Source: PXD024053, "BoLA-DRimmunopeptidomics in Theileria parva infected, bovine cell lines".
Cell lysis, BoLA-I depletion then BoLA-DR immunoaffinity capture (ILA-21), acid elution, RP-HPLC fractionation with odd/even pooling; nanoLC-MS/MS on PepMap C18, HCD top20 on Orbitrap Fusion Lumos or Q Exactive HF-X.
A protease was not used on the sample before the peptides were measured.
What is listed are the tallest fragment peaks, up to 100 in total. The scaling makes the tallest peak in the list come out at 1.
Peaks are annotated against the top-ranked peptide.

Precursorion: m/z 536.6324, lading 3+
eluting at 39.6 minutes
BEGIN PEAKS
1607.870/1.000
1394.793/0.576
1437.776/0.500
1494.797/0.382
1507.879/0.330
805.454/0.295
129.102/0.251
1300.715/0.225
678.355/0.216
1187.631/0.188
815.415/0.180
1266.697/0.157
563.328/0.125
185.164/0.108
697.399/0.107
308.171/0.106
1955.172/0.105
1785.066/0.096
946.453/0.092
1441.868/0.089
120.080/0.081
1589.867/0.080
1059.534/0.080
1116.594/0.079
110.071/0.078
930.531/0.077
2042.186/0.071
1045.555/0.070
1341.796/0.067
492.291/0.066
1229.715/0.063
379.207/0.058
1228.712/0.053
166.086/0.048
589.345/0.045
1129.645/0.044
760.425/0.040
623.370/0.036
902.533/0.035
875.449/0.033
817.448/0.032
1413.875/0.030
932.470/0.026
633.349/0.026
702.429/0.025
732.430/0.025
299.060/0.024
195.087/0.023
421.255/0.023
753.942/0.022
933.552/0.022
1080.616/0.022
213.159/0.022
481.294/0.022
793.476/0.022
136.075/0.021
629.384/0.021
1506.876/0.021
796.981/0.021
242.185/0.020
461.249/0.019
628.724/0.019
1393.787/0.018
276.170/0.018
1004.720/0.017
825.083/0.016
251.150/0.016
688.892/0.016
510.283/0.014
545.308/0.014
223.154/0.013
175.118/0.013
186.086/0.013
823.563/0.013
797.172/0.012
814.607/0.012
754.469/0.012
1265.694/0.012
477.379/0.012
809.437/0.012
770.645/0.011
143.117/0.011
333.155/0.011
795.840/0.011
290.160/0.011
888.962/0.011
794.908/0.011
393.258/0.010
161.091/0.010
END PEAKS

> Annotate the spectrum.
{"175.118": "y1", "379.207": "y3", "492.291": "y4", "563.328": "y5", "678.355": "y6", "815.415": "y7", "946.453": "y8", "1059.534": "y9", "1187.631": "y10", "1300.715": "y11", "1437.776": "y12", "1494.797": "y13", "308.171": "b3", "421.255": "b4", "793.476": "b7", "930.531": "b8", "1045.555": "b9", "1116.594": "b10", "290.160": "b3-H2O", "143.117": "a2", "393.258": "a4", "902.533": "a8", "1607.870": "prec", "510.283": "int. KIMH", "110.071": "imm. H", "120.080": "imm. F"}

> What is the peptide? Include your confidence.
LGHLKIMHDAIGFR
Confidence: 99%
Likely interfering peptide: VLKGQFKPSRSIVF, charge 3, m/z 535.99; its peaks: y1 166.086, b2 213.159, y7 805.454, y8 933.552, y9 1080.616, b11 1228.712, y11 1265.694, b12 1341.796, y12 1393.787, y13 1506.876